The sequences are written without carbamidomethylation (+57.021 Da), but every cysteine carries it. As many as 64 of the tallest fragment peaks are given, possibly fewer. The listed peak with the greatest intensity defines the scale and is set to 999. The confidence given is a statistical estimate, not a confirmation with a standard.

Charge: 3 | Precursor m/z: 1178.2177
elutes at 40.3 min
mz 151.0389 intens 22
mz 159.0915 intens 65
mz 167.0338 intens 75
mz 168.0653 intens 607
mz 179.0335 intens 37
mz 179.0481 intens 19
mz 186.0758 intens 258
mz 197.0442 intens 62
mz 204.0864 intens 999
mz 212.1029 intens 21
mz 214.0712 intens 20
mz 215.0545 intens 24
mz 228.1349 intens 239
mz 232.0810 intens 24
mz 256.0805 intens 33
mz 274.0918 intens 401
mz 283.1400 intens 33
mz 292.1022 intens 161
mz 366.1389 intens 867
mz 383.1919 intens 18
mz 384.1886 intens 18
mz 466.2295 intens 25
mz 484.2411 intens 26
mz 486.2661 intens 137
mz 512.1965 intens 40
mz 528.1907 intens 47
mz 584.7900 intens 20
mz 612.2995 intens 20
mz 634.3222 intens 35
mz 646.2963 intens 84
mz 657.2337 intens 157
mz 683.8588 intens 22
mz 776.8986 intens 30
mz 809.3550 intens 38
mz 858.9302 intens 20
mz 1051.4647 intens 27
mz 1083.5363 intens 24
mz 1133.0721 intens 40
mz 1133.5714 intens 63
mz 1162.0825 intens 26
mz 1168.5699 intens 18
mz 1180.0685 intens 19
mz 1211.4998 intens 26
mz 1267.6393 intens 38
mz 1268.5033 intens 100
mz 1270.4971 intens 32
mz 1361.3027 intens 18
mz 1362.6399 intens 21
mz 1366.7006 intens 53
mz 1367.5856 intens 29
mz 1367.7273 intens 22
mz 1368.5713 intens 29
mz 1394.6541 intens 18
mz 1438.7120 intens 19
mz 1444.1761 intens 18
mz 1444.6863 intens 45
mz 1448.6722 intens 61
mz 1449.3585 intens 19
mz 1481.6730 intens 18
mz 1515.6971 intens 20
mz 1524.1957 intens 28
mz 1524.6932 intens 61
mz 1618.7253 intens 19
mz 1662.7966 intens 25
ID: TPNAVVGHYTQVVWYSSYLVGCGNAYCPNQK
Conf.: 0.90
Mods: only the fixed ones; Chemical formula: C158H230N42O47S2; Mass error: -0.8 ppm; Neutral mass: 3531.631 Da; Residues whose order the peaks leave open: T1-A4, V5-Q11, Y15-L19, G23-A25, P28-K31
Peak assignments:
486.2661 y4
646.2963 y5 +C
809.3550 y6 +Y
1051.4647 y9 +GNA
1211.4998 y10 +C
1268.5033 y11 +G
1367.5856 y12 +V
384.1886 b4
1168.5699 b11
584.7900 b11^2
1267.6393 b12 +V
634.3222 b12^2
1366.7006 b13 +V
683.8588 b13^2
776.8986 b14^2 +W
1083.5363 b19^2
1133.0721 b20^2 +V
1362.6399 b25^2
1444.1761 b26^2 +Y
1524.1957 b27^2 +C
466.2295 b5-NH3
1515.6971 b27-NH3^2
159.0915 immonium W
1133.5714 b20^2 isotope
1444.6863 b26^2 isotope
1524.6932 b27^2 isotope

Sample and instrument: Proteins were cut into peptides with trypsin. MS2 fragmentation method: HCD.